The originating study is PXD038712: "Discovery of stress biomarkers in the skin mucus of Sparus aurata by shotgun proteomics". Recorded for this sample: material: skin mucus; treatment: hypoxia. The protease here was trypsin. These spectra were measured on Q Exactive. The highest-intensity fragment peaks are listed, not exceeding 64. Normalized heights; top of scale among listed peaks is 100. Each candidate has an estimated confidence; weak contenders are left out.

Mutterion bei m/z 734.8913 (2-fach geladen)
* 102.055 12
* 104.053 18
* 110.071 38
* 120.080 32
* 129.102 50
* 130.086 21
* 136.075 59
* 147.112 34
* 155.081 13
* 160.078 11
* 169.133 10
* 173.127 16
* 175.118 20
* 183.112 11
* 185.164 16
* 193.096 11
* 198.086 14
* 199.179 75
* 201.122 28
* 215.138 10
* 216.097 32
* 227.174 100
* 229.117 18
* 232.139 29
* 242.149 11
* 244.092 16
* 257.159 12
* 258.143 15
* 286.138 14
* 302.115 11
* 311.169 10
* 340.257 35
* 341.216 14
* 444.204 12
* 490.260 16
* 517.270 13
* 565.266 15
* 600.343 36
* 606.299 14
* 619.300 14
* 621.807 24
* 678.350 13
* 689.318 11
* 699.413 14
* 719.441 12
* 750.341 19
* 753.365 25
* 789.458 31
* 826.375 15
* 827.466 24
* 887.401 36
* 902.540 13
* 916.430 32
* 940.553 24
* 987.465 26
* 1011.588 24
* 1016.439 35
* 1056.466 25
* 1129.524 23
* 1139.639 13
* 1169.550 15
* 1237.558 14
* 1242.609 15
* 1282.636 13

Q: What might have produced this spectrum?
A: ILLIEHMESQQK, probability 90%

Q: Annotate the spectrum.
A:
147.112 → y1
490.260 → y4
619.300 → y5
750.341 → y6
887.401 → y7
444.204 → y7 2+
1016.439 → y8
1129.524 → y9
565.266 → y9 2+
1242.609 → y10
621.807 → y10 2+
678.350 → y11 2+
227.174 → b2
340.257 → b3
719.441 → b6
129.102 → y1-H2O
130.086 → y1-NH3
257.159 → y2-H2O
258.143 → y2-NH3
199.179 → a2
102.055 → immonium E
104.053 → immonium M
110.071 → immonium H